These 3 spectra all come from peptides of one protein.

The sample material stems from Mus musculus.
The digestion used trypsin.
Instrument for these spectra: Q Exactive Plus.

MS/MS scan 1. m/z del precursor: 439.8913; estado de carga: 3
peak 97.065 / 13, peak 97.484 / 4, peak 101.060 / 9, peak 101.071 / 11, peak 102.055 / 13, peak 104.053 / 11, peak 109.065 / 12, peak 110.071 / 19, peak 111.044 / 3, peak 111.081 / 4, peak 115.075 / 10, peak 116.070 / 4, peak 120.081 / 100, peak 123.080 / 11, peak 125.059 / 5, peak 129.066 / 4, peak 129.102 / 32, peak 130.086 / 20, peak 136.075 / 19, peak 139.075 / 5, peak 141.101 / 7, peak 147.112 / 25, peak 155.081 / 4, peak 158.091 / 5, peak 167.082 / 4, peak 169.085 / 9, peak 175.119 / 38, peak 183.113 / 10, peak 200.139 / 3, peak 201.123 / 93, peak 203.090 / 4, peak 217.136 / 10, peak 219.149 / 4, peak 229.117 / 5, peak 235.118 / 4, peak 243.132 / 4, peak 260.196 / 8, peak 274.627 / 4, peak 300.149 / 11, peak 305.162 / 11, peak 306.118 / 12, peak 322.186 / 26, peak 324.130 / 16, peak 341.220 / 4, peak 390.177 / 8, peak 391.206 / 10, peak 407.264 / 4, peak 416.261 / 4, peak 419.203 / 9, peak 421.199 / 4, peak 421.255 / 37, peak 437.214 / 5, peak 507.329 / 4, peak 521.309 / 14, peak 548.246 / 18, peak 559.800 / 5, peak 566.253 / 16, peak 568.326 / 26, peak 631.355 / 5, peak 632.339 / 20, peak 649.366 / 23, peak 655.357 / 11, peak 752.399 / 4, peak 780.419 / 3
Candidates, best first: {"EGHLEPSFVFR": "secure"}
Assigned peaks: a_1+ at 102.06, imm. H at 110.07, imm. F at 120.08, y_1-NH3+ at 158.09, y_1+ at 175.12, internal LE at 243.13, b_5-H2O++ at 274.63, y_2-NH3+ at 305.16, b_3-H2O+ at 306.12, y_2+ at 322.19, b_3+ at 324.13, b_4-H2O+ at 419.20, y_3+ at 421.26, b_4+ at 437.21, b_5-H2O+ at 548.25, b_5+ at 566.25, y_4+ at 568.33, y_5+ at 655.36

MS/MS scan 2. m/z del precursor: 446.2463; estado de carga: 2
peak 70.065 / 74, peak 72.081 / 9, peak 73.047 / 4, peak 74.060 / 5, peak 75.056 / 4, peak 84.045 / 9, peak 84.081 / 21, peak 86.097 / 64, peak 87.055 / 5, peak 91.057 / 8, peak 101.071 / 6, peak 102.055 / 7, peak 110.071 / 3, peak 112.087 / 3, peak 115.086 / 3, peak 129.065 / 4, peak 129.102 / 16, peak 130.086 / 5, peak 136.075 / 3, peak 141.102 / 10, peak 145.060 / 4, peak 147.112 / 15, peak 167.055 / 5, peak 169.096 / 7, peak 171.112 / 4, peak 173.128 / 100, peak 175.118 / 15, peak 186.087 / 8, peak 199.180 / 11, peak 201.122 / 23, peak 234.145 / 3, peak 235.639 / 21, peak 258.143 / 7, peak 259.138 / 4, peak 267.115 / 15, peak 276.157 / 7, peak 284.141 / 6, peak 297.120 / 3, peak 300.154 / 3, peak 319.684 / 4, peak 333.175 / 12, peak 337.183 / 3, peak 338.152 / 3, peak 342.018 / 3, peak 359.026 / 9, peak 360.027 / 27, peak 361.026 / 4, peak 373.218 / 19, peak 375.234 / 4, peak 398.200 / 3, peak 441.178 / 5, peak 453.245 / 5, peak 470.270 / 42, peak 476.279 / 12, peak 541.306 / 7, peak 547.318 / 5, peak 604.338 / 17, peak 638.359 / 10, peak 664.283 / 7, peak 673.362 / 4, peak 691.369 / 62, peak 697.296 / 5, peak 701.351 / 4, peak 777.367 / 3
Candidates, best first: {"SLSGATVTR": "secure"}
Assigned peaks: imm. V at 72.08, imm. T at 74.06, imm. L/I at 86.10, internal GA-CO at 101.07, imm. R-NH3 at 112.09, internal GA at 129.07, internal SG at 145.06, a_2+ at 173.13, y_1+ at 175.12, b_2+ at 201.12, internal LSG at 258.14, y_2-NH3+ at 259.14, y_7-H2O++ at 337.18, y_3+ at 375.23, b_5-H2O+ at 398.20, y_4+ at 476.28, y_5+ at 547.32, y_6+ at 604.34, y_7-H2O+ at 673.36, y_7+ at 691.37

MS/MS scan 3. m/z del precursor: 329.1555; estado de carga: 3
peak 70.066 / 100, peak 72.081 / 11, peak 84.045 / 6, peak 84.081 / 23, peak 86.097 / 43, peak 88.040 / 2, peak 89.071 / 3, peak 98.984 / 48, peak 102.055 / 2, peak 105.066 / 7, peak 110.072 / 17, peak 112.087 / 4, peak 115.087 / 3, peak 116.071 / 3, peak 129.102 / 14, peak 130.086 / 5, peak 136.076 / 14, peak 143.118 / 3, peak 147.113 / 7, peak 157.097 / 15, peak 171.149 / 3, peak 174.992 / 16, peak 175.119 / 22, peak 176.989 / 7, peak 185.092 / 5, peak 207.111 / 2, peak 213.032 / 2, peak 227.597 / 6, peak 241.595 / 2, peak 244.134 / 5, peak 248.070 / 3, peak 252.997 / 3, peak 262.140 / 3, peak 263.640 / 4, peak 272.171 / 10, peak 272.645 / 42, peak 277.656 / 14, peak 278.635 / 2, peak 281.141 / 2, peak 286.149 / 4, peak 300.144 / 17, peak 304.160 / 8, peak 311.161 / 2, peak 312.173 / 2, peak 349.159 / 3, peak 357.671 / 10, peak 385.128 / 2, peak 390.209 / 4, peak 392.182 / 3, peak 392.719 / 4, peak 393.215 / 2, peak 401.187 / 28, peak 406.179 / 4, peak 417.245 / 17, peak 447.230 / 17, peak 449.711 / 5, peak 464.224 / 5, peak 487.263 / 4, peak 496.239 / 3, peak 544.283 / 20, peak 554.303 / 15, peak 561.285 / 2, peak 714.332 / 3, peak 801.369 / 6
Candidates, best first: {"SPSC[Carbamidomethyl]HLER": "secure"}
Assigned peaks: imm. P at 70.07, imm. E-H2O at 84.05, imm. L/I at 86.10, imm. E at 102.06, imm. H at 110.07, imm. R-NH3 at 112.09, a_2+ at 157.10, y_1+ at 175.12, b_2+ at 185.09, internal SC[Carbamidomethyl] at 248.07, y_4++ at 277.66, y_2-H2O+ at 286.15, y_7+++ at 300.14, y_2+ at 304.16, y_5-NH3++ at 349.16, y_5++ at 357.67, internal SC[Carbamidomethyl]H at 385.13, y_6-H2O++ at 392.18, y_6++ at 401.19, y_3+ at 417.25, y_7++ at 449.71, y_4+ at 554.30, y_5+ at 714.33, y_6+ at 801.37

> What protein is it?
Phosphatidylinositol 4-phosphate 3-kinase C2 domain-containing subunit alpha (Pik3c2a, Q61194).